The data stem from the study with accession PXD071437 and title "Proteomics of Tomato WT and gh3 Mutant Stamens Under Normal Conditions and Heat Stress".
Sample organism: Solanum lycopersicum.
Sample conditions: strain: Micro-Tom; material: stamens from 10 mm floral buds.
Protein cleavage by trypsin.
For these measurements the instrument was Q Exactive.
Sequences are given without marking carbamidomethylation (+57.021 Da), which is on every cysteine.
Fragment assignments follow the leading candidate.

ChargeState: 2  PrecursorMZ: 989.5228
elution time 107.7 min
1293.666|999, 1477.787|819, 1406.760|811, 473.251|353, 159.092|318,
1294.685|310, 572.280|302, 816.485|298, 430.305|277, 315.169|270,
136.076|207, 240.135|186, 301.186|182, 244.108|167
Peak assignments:
430.305,y4
816.485,y8
1293.666,y12
1406.760,y13
1477.787,y14
315.169,b4
572.280,b6
240.135,b3-H2O
244.108,int GW
159.092,immonium W
Peptide candidates:
1) GSLGWAIDTNFGSLEALVK (0.90)
Mods: none | Formula: C90H140N22O28 | Theoretical neutral mass: 1977.0207 Da | Mass error: +5.2 ppm | Intensity explained: 81% | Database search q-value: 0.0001 | From protein: Superoxide dismutase (LOC101256386, A0A3Q7GSL2) | Position in protein: 120-138 | Protein's organism: Solanum lycopersicum